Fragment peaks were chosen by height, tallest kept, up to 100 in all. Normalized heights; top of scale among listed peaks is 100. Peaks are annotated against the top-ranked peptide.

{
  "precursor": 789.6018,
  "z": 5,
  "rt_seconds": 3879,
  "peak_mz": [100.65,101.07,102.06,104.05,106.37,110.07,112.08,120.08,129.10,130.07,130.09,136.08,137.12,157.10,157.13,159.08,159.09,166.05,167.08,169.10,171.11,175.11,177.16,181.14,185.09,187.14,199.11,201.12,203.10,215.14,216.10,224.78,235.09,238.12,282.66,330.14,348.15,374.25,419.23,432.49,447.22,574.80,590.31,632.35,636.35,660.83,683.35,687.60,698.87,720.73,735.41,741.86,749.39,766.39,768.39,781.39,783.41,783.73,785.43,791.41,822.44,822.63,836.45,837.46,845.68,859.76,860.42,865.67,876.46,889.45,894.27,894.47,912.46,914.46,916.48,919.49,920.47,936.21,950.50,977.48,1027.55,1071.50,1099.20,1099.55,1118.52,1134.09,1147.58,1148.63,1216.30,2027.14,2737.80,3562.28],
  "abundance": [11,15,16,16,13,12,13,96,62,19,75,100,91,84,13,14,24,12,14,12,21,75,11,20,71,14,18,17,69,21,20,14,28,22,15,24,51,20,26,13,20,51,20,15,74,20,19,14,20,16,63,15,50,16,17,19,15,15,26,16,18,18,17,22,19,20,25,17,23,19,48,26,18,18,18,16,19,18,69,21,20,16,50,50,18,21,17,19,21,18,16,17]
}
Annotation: [(374.25, "y3 +AKR"), (636.35, "y5 +FD"), (735.41, "y6 +V"), (836.45, "y7 +T"), (950.50, "y8 +N"), (1148.63, "y10 +PT"), (574.80, "y10^2"), (920.47, "y25^3"), (203.10, "b2 +TT"), (185.09, "b2-H2O"), (175.11, "a2"), (330.14, "internal PSY-H2O"), (348.15, "internal PSY"), (419.23, "internal VAFT"), (447.22, "internal PSYV"), (101.07, "imm. Q"), (102.06, "imm. E"), (104.05, "imm. M"), (120.08, "imm. F"), (136.08, "imm. Y")]
Match: TTPSYVAFTDTERLIGDAAKNQVAMNPTNTVFDAKR with an M+1 precursor [uncertain]
Measured neutral mass: 3942.973 Da (M+1 peak)

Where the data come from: organism=Homo sapiens. The protease used was trypsin. Acquired with HCD fragmentation.